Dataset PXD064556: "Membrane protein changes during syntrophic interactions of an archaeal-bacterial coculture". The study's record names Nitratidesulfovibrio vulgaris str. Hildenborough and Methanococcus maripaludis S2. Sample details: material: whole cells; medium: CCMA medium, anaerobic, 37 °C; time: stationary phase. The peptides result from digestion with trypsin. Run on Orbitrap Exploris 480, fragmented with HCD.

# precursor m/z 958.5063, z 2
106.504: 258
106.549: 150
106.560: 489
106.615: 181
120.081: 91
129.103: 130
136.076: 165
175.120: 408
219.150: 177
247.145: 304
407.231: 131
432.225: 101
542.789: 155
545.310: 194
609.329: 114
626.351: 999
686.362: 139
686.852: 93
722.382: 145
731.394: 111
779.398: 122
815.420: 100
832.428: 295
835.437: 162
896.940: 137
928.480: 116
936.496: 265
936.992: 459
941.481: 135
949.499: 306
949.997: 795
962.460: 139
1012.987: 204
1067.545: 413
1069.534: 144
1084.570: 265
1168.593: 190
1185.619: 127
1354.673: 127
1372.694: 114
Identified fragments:
  120.08 imm(F)
  175.12 y1
  219.15 a2
  247.15 b2
  542.79 y9^2+
  545.31 b5
  609.33 y5-NH3
  626.35 y5
  731.39 b6
  815.42 b7-NH3
  835.44 y14^2+
  949.50 precursor-H2O^2+
  950.00 precursor-NH3^2+
  1067.55 y9-NH3
  1084.57 y9
  1168.59 y10-NH3
  1185.62 y10
  1354.67 y11-NH3
Candidate: VFINAWTPVFDTHGRR
Est. probability: 90%
PTMs: none | Formula: C89H130N26O22 | Theoretical neutral mass: 1914.9853 Da | Bond coverage: 6 of 15 | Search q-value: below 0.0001 | Observed mass: 1914.998 Da